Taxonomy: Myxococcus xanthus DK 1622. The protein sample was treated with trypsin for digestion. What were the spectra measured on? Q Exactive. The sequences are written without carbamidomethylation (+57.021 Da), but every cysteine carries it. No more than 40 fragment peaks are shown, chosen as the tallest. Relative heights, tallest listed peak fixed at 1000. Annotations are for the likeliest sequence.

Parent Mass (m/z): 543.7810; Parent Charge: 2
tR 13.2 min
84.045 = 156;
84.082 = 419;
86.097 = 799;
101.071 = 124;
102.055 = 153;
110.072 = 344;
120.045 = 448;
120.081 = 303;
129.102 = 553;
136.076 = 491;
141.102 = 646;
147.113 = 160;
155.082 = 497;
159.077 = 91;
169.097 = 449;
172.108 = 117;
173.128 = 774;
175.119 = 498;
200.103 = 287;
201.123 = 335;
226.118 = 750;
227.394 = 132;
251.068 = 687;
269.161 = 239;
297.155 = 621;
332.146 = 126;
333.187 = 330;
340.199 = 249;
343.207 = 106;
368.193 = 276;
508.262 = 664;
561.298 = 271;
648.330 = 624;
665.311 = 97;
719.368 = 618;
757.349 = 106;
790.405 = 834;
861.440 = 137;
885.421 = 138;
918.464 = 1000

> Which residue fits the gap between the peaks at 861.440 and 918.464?
Observed 57.024, residue mass 57.021, matched to glycine (G).

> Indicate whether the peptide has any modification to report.
Negative.

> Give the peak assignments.
y1 (175.119); y3 (333.187); y5 (561.298); y6 (648.330); y7 (719.368); y8 (790.405); y9 (861.440); y10 (918.464); y11(2+) (508.262); b2 (169.097); b3 (226.118); b4 (297.155); b5 (368.193); a2 (141.102); a4 (269.161); a5 (340.199); int. PG (155.082); int. AS (159.077); int. SL-CO (173.128); int. GAA (200.103); int. SL (201.123); immonium L/I (86.097)

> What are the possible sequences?
APGAAASLDSAR, probability 0.99

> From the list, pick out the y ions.
y1, y3, y5, y6, y7, y8, y9, y10 and y11.

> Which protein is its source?
histidine kinase (MXAN_7206, Q1CWA4), residues 144 to 155.

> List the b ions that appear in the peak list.
b2, b3, b4 and b5.

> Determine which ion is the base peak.
The identity of the m/z 918.464 peak is y10: the last 10 residues (GAAASLDSAR), charge 1+.